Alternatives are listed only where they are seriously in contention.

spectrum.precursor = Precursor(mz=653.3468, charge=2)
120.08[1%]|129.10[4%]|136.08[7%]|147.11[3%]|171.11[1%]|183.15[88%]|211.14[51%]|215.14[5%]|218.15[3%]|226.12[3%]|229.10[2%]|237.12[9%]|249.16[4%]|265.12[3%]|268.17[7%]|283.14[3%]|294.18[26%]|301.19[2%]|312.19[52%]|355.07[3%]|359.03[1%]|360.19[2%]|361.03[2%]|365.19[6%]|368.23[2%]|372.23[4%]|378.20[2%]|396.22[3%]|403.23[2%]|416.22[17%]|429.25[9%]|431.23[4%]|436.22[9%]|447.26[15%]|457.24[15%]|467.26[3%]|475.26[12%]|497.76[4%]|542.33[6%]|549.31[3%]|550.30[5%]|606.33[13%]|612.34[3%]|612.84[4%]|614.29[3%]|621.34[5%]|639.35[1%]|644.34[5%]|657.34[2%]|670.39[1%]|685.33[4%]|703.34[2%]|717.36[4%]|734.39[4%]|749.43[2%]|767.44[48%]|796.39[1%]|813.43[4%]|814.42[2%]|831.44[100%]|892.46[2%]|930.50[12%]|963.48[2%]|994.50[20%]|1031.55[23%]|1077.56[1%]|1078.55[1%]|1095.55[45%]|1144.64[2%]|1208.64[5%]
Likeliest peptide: PITYPQGLAM[Oxidation]AK
Confidence: 99%
Mods: oxidation on M10 | Calculated mass: 1304.6799 Da | Precursor error: -0.6 ppm | Cleavages seen: 11 of 11 | Protein: Ras-related C3 botulinum toxin substrate 1 (RAC1, P63000) | Species: Homo sapiens | Measured neutral mass: 1304.679 Da
Matched peaks: {"147.11": "y1", "218.15": "y2", "365.19": "y3", "436.22": "y4", "549.31": "y5", "606.33": "y6", "734.39": "y7", "831.44": "y8", "416.22": "y8++", "994.50": "y9", "497.76": "y9++", "1095.55": "y10", "1208.64": "y11", "211.14": "b2", "312.19": "b3", "475.26": "b4", "129.10": "y1-H2O", "301.19": "y3-CH4SO", "372.23": "y4-CH4SO", "542.33": "y6-CH4SO", "670.39": "y7-CH4SO", "717.36": "y7-NH3", "767.44": "y8-CH4SO", "930.50": "y9-CH4SO", "1031.55": "y10-CH4SO", "1144.64": "y11-CH4SO", "294.18": "b3-H2O", "457.24": "b4-H2O", "183.15": "a2", "447.26": "a4", "644.34": "p-H2O++", "171.11": "GL internal", "215.14": "IT internal", "226.12": "PQ internal", "237.12": "TY-CO internal", "265.12": "TY internal", "283.14": "PQG internal", "360.19": "ITY-H2O internal", "378.20": "ITY internal", "396.22": "PQGL internal", "467.26": "PQGLA internal", "614.29": "PQGLAM[Oxidation] internal", "136.08": "immonium Y"}

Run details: In terms of species, the sample is from Homo sapiens. Fragmentation method: HCD.